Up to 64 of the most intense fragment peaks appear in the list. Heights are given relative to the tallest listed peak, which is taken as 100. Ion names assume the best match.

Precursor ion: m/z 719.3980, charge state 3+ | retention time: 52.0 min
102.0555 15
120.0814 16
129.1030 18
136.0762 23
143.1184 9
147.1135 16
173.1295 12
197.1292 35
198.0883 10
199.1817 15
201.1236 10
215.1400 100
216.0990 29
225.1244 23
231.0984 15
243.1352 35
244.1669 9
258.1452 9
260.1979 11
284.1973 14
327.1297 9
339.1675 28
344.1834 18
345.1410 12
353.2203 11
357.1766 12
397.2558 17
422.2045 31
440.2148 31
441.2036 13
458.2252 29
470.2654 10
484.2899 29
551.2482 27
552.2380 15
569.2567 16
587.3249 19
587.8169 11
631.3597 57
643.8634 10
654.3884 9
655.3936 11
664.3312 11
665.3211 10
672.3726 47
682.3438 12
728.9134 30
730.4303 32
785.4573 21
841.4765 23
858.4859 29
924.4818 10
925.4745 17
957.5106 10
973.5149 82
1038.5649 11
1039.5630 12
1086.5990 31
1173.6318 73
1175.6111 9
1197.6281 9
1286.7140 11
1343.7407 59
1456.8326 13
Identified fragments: 147.1135 is y1, 260.1979 is y2, 397.2558 is y3, 484.2899 is y4, 631.3597 is y5, 730.4303 is y6, 858.4859 is y7, 973.5149 is y8, 1086.5990 is y9, 1173.6318 is y10, 587.3249 is y10++, 1286.7140 is y11, 643.8634 is y11++, 1343.7407 is y12, 672.3726 is y12++, 1456.8326 is y13, 728.9134 is y13++, 785.4573 is y14++, 243.1352 is b2, 357.1766 is b3, 458.2252 is b4, 129.1030 is y1-H2O, 225.1244 is b2-H2O, 339.1675 is b3-H2O, 440.2148 is b4-H2O, 441.2036 is b4-NH3, 569.2567 is b5-H2O, 682.3438 is b6-H2O, 102.0555 is a1, 215.1400 is a2, 173.1295 is int LS-CO, 198.0883 is int NT-H2O, 201.1236 is int LS, 216.0990 is int NT, 231.0984 is int TE, 258.1452 is int GLS, 284.1973 is int LIG, 327.1297 is int NTE-H2O, 344.1834 is int TEL, 345.1410 is int NTE, 120.0814 is imm F
Assignment: ELNTELIGLSIDQVFSHIK
Conf.: high, 99%
Calculated monoisotopic mass: 2155.1525 Da
Mass error: +9.1 ppm
Bonds covered: 17 of 18
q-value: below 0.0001
Organism: Methanococcus maripaludis
Measured neutral mass: 2155.172 Da
Stretches of unproven order: E1-L2

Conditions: Species listed for the study: Nitratidesulfovibrio vulgaris str. Hildenborough and Methanococcus maripaludis S2. Sample conditions: material: whole cells; medium: CCMA medium, anaerobic, 37 °C; time: stationary phase. Cleavage enzyme: trypsin. Mass spectrometer: Orbitrap Exploris 480. Fragmentation method: HCD.